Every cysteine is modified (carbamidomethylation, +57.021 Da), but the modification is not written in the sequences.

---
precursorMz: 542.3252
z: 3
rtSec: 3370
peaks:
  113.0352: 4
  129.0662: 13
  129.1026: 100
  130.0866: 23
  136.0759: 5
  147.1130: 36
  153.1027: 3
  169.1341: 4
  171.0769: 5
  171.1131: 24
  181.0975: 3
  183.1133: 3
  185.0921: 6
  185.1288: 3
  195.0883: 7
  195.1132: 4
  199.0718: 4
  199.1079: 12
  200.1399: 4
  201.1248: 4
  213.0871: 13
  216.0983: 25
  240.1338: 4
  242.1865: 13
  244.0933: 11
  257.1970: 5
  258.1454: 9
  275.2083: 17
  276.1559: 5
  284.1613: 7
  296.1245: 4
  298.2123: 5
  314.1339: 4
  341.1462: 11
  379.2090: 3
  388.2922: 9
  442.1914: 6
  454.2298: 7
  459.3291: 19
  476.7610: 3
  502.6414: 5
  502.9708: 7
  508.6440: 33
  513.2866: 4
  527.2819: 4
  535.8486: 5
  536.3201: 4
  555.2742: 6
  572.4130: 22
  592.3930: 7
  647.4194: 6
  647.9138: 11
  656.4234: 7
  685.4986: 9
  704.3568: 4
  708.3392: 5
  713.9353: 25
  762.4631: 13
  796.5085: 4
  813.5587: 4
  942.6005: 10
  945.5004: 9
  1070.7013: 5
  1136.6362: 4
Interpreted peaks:
* 147.1130 = y(1)
* 275.2083 = y(2)
* 388.2922 = y(3)
* 459.3291 = y(4)
* 572.4130 = y(5)
* 685.4986 = y(6)
* 813.5587 = y(7)
* 942.6005 = y(8)
* 1070.7013 = y(9)
* 535.8486 = y(9) 2+
* 592.3930 = y(10) 2+
* 656.4234 = y(11) 2+
* 713.9353 = y(12) 2+
* 762.4631 = y(13) 2+
* 508.6440 = y(13) 3+
* 199.1079 = b(2)
* 314.1339 = b(3)
* 442.1914 = b(4)
* 555.2742 = b(5)
* 527.2819 = b(9) 2+
* 129.1026 = y(1)-H2O
* 130.0866 = y(1)-NH3
* 257.1970 = y(2)-H2O
* 647.4194 = y(11)-H2O 2+
* 647.9138 = y(11)-NH3 2+
* 181.0975 = b(2)-H2O
* 296.1245 = b(3)-H2O
* 171.1131 = a(2)
* 536.3201 = parent-H2O 3+
* 185.0921 = internal PD-CO
* 185.1288 = internal LA
* 213.0871 = internal PD
* 216.0983 = internal DQ-CO
* 240.1338 = internal KE-H2O
* 242.1865 = internal LK
* 244.0933 = internal DQ
* 258.1454 = internal KE
* 298.2123 = internal LLA
* 341.1462 = internal PDQ
* 454.2298 = internal PDQL
Candidates: {"TPDQLKEQLLALKK": 0.99}
PTMs: none | Molecular formula: C73H129N19O22 | Calculated monoisotopic mass: 1623.9560 Da | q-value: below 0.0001 | Protein match: Large ribosomal subunit protein uL29 (rpmC, A1B035) | Residues: 34-47 | Taxon: Paracoccus denitrificans

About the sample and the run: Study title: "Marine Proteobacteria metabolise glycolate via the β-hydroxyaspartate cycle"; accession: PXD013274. Source organism: Paracoccus denitrificans PD1222. Recorded for this sample: strain: PD1222; material: cells; time: mid-exponential phase; extract: SDS lysate, tryptic peptides (SP3). The digestion used trypsin. Acquisition instrument: Q Exactive.